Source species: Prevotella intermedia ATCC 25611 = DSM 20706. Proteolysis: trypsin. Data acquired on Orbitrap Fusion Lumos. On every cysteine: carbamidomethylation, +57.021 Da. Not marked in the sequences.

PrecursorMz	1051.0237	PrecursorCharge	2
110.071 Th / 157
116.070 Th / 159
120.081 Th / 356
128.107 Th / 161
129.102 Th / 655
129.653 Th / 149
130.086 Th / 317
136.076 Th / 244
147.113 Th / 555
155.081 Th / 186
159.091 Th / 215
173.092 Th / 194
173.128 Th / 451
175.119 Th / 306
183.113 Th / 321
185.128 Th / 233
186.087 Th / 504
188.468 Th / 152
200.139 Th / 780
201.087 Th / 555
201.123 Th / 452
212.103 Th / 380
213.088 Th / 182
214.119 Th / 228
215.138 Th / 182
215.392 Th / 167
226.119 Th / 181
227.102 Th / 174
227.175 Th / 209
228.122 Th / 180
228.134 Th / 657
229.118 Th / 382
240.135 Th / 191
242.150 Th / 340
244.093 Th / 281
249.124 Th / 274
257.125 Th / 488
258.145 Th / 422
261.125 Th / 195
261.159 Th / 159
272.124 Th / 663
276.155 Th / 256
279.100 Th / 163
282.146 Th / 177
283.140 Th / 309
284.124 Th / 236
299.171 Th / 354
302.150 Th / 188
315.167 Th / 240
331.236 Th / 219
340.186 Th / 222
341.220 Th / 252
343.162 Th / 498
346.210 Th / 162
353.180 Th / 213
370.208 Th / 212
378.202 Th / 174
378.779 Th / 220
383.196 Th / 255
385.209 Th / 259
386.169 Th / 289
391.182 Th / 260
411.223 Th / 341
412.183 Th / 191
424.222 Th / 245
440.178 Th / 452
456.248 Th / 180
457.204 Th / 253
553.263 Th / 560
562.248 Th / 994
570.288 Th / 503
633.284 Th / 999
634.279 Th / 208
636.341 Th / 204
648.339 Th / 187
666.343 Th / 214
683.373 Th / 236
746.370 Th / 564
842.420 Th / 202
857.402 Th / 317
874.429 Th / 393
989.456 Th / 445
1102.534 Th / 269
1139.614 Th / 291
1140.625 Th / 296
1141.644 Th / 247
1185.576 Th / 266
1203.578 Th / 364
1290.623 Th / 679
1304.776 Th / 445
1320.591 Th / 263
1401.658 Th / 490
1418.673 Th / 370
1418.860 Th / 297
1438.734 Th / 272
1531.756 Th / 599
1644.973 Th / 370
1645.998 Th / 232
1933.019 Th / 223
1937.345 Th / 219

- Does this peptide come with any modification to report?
  None to report.

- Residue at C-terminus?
  K, lysine.

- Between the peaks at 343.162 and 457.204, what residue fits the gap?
  Peak-to-peak difference 114.042; matches asparagine (N), residue mass 114.043.

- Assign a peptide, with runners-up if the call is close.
  AEAANLLQSTLDQLAGNDEK
Match probability: 0.99

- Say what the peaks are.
  633.28 y6; 562.25 y5; 1290.62 y12; 272.12 b3; 129.10 y1-H2O; 1531.76 y14; 746.37 y7; 553.26 b6-NH3; 147.11 y1; 201.09 b2; 570.29 b6; 343.16 b4; 1401.66 y13-NH3; 257.13 AAN internal; 440.18 b5-NH3; 989.46 y9; 258.15 y2-H2O; 874.43 y8; 1418.67 y13; 1203.58 y11; 299.17 ANL internal; 242.15 LAG internal; 130.09 y1-NH3; 857.40 y8-NH3; 386.17 EAAN internal; 1102.53 y10; 1185.58 y11-H2O; 391.18 y3; 276.16 y2; 457.20 b5; 341.22 NLL internal; 315.17 a4; 683.37 b7; 666.34 b7-NH3; 370.21 AANL internal; 173.09 a2

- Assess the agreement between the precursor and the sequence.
  Error -0.3 ppm vs. calculated m/z 1051.0240.

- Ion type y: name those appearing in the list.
  y1, y2, y3, y5, y6, y7, y8, y9, y10, y11, y12, y13 and y14.

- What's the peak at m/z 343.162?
  Ion b4 is the peak at m/z 343.162: the first 4 residues (AEAA), charge 1+.

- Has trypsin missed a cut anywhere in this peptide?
  Zero missed sites.